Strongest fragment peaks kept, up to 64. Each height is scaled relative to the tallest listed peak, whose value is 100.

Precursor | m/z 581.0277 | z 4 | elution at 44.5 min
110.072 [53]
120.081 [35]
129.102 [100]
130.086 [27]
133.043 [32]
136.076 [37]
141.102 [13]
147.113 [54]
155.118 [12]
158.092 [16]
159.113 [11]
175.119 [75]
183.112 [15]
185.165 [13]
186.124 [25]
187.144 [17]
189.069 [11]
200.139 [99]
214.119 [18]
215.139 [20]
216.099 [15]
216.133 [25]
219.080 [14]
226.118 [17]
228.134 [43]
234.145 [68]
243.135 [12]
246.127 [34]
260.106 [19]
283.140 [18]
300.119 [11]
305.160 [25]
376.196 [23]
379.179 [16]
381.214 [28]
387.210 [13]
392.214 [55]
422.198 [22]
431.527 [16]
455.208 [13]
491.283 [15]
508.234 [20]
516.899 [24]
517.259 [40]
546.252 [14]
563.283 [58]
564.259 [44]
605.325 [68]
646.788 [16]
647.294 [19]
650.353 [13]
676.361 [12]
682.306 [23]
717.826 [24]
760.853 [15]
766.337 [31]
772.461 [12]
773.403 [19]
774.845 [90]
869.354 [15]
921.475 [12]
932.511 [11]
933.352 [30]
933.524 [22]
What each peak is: [(147.11, "y1 +K"), (234.15, "y2 +S"), (392.21, "y4 +SA"), (491.28, "y5 +V"), (605.33, "y6 +N"), (676.36, "y7 +A"), (387.21, "y8++ +P"), (508.23, "b4"), (646.79, "b10++"), (431.53, "b10+++"), (682.31, "b11++ +A"), (455.21, "b11+++"), (717.83, "b12++ +A"), (774.85, "b13++ +N"), (516.90, "b13+++"), (129.10, "y1-H2O"), (130.09, "y1-NH3"), (216.13, "y2-H2O"), (766.34, "b13-NH3++"), (133.04, "a1"), (283.14, "int(ANP)"), (110.07, "imm. H"), (647.29, "b10++ isotope")]
Best candidate: C(cam)PLHIC(cam)ITC(cam)HAANPANVSASK (99%)
Formula: C96H157N31O30S3 | Theoretical neutral mass: 2320.0875 Da | Bond coverage: 11 of 20 | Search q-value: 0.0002 | From protein: Histone-lysine N-methyltransferase, H3 lysine-36 specific (Nsd1, O88491) | Organism: Mus musculus | Stretches of unproven order: C1-H4, I5-H10, S18-A19

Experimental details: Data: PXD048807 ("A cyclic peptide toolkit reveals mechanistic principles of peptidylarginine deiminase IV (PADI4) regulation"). This one is from Mus musculus. The sample: strain: E14 mouse embryonic stem cells; material: cell lysate; genotype: stable expression of human PADI4; extract: cyclic peptide pull-down. Digest: trypsin. MS instrument: Q Exactive | fragmentation: HCD.